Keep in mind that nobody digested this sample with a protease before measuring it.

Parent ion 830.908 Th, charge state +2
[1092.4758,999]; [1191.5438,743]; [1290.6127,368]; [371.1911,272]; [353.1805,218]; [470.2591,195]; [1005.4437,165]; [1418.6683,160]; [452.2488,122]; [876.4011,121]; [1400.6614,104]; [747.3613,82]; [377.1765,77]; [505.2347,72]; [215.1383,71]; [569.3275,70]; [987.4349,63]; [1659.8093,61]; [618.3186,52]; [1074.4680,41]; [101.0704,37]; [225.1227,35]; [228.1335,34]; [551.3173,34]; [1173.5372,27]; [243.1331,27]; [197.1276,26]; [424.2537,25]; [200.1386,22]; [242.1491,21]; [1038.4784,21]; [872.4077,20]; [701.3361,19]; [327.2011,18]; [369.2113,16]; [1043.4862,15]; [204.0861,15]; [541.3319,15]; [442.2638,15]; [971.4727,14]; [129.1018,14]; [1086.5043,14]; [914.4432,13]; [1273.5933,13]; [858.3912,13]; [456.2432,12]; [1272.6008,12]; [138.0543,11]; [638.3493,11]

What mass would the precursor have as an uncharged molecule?
By the relation M = (m/z − 1.00728) × 2, M is 1659.801 Da.

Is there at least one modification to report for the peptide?
No, none to report.

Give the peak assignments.
m/z 377.1765: y3+
m/z 505.2347: y4+
m/z 618.3186: y5+
m/z 747.3613: y6+
m/z 876.4011: y7+
m/z 1005.4437: y8+
m/z 1092.4758: y9+
m/z 1191.5438: y10+
m/z 1290.6127: y11+
m/z 1418.6683: y12+
m/z 243.1331: b2+
m/z 371.1911: b3+
m/z 470.2591: b4+
m/z 569.3275: b5+
m/z 914.4432: b8+
m/z 1043.4862: b9+
m/z 858.3912: y7-H2O+
m/z 987.4349: y8-H2O+
m/z 1074.4680: y9-H2O+
m/z 1173.5372: y10-H2O+
m/z 1272.6008: y11-H2O+
m/z 1273.5933: y11-NH3+
m/z 1400.6614: y12-H2O+
m/z 225.1227: b2-H2O+
m/z 353.1805: b3-H2O+
m/z 452.2488: b4-H2O+
m/z 551.3173: b5-H2O+
m/z 638.3493: b6-H2O+
m/z 215.1383: a2+
m/z 442.2638: a4+
m/z 541.3319: a5+
m/z 200.1386: int QV-CO
m/z 228.1335: int QV
m/z 242.1491: int IQ
m/z 327.2011: int QVV
m/z 101.0704: imm. Q

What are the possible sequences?
EIQVVSEEELQRDS, confident

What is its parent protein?
Golgi membrane protein 1 (GOLM1, A0AAA9SKW7), residues 327 to 340.

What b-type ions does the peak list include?
b2, b3, b4, b5, b8 and b9.

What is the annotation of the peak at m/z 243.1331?
The ion b2+ gives the peak at m/z 243.1331; it corresponds to the first 2 residues (EI), charge 1+.

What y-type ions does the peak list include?
y3, y4, y5, y6, y7, y8, y9, y10, y11 and y12.